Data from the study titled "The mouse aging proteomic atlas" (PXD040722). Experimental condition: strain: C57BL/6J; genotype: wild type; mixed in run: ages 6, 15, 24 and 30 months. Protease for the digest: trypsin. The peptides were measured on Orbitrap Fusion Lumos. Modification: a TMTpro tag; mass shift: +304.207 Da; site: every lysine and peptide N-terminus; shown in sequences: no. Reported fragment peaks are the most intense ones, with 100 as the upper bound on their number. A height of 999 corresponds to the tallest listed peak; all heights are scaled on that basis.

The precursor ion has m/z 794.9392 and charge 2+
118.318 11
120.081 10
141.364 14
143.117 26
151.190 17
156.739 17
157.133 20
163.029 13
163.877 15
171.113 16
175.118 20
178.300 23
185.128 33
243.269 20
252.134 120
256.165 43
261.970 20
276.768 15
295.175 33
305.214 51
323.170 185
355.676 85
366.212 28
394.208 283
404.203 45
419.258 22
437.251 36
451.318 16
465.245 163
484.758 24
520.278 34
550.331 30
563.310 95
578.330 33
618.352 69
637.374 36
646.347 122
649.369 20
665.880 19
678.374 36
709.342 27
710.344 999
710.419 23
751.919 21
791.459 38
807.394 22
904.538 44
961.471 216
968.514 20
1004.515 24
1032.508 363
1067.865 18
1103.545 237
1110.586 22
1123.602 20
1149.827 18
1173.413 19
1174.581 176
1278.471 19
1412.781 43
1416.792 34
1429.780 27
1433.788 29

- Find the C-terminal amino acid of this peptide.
  Leucine or isoleucine, written L/I.

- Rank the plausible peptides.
  NSGM(ox)PPGAAAIAVL, 0.99

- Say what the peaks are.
  710.344 b_4, 1032.508 b_8, 394.208 internal PPGAA, 1103.545 b_9, 961.471 b_7, 323.170 internal PPGA, 1174.581 b_10, 465.245 internal PPGAAA, 646.347 b_4-CH4SO, 252.134 internal PPG, 563.310 b_3, 305.214 whole tag, 256.165 internal AAI, 185.128 internal AI, 143.117 internal AV-CO, 1004.515 a_8, 419.258 b_1, 1110.586 b_10-CH4SO, 807.394 b_5, 968.514 b_8-CH4SO, 157.133 internal AI-CO, 171.113 internal AV

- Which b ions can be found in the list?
  b1, b3, b4, b5, b7, b8, b9 and b10.

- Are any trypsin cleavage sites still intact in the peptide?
  Missed sites: 0.

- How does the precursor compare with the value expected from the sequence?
  Against the calculated m/z of 794.9380, the error is +1.5 ppm.

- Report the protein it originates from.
  Dihydropteridine reductase (Qdpr, Q8BVI4), residues 165 to 178.